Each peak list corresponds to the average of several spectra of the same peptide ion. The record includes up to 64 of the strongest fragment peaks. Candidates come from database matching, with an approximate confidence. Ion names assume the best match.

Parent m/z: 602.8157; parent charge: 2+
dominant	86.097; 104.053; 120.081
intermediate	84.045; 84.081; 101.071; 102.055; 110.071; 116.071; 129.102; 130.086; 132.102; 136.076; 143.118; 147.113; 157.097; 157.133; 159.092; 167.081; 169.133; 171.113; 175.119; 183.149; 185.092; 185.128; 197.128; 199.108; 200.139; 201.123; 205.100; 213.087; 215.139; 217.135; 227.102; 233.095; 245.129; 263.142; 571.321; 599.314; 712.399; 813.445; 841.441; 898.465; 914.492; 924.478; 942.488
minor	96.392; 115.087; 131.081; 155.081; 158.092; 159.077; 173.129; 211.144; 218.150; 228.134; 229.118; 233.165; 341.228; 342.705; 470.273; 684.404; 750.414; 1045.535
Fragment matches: y1 (132.102), y2 (263.142), b2 (185.128), b3 (341.228), b4 (470.273), b5 (599.314), b6 (712.399), b7 (841.441), b8 (942.488), y2-H2O (245.129), b8-H2O (924.478), a2 (157.133), a5 (571.321), a6 (684.404), a7 (813.445), a8 (914.492), int. TM-CO (205.100), int. TM (233.095), immonium E-H2O (84.045), immonium L/I (86.097), immonium E (102.055), immonium M (104.053)
Rank 1: ALREELETML
Est. probability: 99%
PTMs: none
Formula: C51H89N13O18S

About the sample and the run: The analysed material came from Escherichia coli. The experiment used HCD for fragmentation.